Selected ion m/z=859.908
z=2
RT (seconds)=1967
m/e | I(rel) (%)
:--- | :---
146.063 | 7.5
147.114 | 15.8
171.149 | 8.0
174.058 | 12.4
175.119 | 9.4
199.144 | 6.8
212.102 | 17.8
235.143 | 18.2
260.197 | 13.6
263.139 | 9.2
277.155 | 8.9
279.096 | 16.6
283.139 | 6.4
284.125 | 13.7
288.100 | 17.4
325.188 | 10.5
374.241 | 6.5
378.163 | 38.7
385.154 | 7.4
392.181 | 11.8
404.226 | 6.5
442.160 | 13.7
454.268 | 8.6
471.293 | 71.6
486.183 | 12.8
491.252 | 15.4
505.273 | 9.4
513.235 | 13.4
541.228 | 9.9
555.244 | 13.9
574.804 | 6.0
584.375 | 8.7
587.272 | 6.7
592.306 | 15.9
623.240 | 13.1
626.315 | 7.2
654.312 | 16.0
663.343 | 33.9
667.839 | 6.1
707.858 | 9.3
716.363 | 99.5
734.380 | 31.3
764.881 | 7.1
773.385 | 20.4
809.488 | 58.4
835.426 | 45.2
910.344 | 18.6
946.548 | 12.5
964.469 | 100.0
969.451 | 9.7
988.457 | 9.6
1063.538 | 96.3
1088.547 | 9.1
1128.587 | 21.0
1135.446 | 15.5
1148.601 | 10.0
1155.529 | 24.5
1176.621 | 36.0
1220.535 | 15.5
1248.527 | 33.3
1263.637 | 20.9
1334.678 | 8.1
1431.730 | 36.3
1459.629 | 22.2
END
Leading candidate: [+42.0106]-MNPADSDHPQLPNIK
Estimated confidence: almost certain
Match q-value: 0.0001
Assigned peaks:
mz,ion
146.063,a1
147.114,y1
174.058,b1
212.102,int. NP
260.197,y2
283.139,int. NPA
284.125,int. PAD
288.100,b2
325.188,int. LPN
374.241,y3
385.154,b3
454.268,y4-NH3
471.293,y4
486.183,int. PADSD
574.804,y10++
584.375,y5
623.240,int. PADSDH
667.839,y12++
707.858,y13-NH3++
716.363,y13++
764.881,y14-NH3++
773.385,y14++
809.488,y7
910.344,b8
946.548,y8
1135.446,b10
1148.601,y10
1220.535,a11
1248.527,b11
1263.637,y11
1334.678,y12
1431.730,y13
1459.629,b13

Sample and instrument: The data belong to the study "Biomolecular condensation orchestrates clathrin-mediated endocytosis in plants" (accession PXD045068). This sample is of Arabidopsis thaliana origin. Proteins were subjected to digestion with trypsin. Data acquired on Q Exactive.